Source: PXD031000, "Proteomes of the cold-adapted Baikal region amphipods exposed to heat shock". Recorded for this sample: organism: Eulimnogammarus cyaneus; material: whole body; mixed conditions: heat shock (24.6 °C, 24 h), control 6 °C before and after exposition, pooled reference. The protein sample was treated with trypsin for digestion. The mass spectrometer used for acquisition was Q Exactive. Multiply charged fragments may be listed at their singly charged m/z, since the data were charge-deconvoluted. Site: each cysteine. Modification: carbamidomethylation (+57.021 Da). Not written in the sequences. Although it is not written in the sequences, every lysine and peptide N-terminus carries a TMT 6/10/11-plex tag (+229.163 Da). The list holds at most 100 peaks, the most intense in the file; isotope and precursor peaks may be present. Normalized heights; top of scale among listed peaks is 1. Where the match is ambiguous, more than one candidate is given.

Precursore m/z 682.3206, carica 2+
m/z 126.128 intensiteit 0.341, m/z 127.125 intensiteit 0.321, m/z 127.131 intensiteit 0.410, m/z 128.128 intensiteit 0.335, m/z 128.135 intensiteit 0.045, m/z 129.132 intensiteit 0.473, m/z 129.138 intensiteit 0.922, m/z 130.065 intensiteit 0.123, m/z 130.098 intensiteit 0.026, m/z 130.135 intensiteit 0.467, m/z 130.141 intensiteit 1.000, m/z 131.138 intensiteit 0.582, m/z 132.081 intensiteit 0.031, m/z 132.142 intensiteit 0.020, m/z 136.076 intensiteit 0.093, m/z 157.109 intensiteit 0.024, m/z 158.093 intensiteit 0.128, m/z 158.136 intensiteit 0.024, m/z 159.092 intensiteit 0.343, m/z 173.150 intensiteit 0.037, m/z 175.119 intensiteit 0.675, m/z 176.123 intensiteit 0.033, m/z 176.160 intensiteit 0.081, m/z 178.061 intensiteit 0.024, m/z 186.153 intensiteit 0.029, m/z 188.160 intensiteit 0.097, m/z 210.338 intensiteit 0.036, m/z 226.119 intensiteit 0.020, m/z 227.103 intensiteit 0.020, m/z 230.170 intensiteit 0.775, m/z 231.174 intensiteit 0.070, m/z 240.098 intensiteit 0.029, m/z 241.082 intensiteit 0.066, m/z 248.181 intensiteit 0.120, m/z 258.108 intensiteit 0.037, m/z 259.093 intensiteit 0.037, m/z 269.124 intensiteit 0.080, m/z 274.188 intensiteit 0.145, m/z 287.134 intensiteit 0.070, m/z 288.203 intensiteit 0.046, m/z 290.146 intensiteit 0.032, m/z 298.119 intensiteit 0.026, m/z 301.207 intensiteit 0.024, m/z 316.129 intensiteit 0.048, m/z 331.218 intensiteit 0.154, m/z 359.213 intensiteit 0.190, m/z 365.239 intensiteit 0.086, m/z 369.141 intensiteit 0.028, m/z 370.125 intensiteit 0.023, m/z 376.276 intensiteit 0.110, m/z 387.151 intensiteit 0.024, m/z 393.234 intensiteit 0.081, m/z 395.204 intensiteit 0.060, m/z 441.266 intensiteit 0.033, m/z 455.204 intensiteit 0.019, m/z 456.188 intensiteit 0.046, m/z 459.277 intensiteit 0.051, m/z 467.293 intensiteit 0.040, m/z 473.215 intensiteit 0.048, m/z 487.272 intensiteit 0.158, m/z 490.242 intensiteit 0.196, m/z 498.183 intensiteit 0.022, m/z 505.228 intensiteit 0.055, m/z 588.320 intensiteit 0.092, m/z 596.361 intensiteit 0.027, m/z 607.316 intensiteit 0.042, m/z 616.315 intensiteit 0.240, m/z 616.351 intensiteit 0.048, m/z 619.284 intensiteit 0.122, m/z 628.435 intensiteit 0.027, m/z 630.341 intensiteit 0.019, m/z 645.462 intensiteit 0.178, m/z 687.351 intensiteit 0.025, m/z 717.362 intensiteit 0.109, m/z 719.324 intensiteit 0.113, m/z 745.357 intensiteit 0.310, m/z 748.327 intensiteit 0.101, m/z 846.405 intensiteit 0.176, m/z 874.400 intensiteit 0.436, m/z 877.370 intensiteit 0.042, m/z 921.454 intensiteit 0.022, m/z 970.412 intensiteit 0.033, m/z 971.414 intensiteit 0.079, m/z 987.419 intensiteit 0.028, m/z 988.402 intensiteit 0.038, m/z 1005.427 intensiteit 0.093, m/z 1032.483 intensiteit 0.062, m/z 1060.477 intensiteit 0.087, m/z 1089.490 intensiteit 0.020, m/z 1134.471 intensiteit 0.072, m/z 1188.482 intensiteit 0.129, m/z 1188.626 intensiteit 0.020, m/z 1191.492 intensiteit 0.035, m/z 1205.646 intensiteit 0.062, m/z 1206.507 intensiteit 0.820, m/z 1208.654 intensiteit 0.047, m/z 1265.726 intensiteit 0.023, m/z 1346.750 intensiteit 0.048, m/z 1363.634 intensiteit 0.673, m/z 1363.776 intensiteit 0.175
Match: EQEEEWER
Confidence: 99%
PTMs: only the fixed ones
Chemical formula: C55[13C]4H87N14[15N]O22
Theoretical neutral mass: 1362.6255 Da
Precursor mass error: +0.9 ppm
Intensity explained: 73%
Labelled peaks: 126.128: tag reporter, 127.125: tag reporter, 127.131: tag reporter, 128.128: tag reporter, 128.135: tag reporter, 129.132: tag reporter, 129.138: tag reporter, 130.135: tag reporter, 130.141: tag reporter, 131.138: tag reporter, 132.142: tag reporter isotope, 157.109: y1-H2O, 158.093: y1-NH3, 159.092: imm. W, 175.119: y1, 176.123: y1 isotope, 230.170: cleaved tag, 231.174: cleaved tag isotope, 287.134: y2-NH3, 331.218: a1, 359.213: b1, 369.141: int(QEE-H2O), 387.151: int(QEE), 459.277: a2, 473.215: y3-NH3, 487.272: b2, 490.242: y3, 588.320: a3, 616.315: b3, 619.284: y4, 717.362: a4, 745.357: b4, 748.327: y5, 846.405: a5, 874.400: b5, 877.370: y6, 987.419: y7-H2O, 988.402: y7-NH3, 1005.427: y7, 1032.483: a6, 1060.477: b6, 1363.634: parent